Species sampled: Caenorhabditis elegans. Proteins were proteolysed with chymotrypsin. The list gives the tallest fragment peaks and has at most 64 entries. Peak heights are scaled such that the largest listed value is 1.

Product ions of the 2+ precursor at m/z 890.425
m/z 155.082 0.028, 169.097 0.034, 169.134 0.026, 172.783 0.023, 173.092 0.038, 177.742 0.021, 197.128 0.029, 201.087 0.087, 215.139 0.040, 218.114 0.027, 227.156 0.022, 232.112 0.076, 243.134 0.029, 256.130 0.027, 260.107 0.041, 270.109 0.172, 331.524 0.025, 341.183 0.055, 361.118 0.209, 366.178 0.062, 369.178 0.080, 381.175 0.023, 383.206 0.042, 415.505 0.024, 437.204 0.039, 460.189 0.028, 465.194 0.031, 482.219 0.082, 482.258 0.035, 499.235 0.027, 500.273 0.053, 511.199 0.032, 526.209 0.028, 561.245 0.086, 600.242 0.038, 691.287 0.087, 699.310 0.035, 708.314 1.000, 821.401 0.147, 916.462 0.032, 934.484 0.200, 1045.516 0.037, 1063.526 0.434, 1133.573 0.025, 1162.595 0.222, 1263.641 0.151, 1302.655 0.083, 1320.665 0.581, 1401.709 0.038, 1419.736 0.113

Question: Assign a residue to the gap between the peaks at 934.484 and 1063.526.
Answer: The gap comes to 129.042. The residue that fits is glutamate (E), residue mass 129.043.

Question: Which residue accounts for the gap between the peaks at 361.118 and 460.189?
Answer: The gap equals 99.071 and corresponds to valine (V), which has a residue mass of 99.068.

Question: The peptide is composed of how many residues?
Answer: Number of residues: 15.

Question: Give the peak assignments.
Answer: 708.31: y5, 1320.67: y11, 1063.53: y8, 1162.60: y9, 361.12: b3, 934.48: y7, 1263.64: y10, 821.40: y6, 1419.74: y12, 691.29: y5-17, 201.09: b2, 1302.66: y11-18, 482.22: y3, 232.11: internal C(cam)V-28, 383.21: internal PER, 260.11: internal C(cam)V, 215.14: internal EL-28, 600.24: b6-18, 173.09: a2, 1045.52: y8-18, 699.31: b7-18, 465.19: y3-17, 243.13: internal EL, 460.19: b4

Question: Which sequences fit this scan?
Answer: AEC(cam)VGTVELIPERC(cam)F
Confidence: firm, 99%

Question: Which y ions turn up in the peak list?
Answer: y3, y5, y6, y7, y8, y9, y10, y11 and y12.

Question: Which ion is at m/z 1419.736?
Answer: The identity of the m/z 1419.736 peak is y12: the last 12 residues (VGTVELIPERCF), charge 1+.

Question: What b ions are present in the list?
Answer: b2, b3 and b4.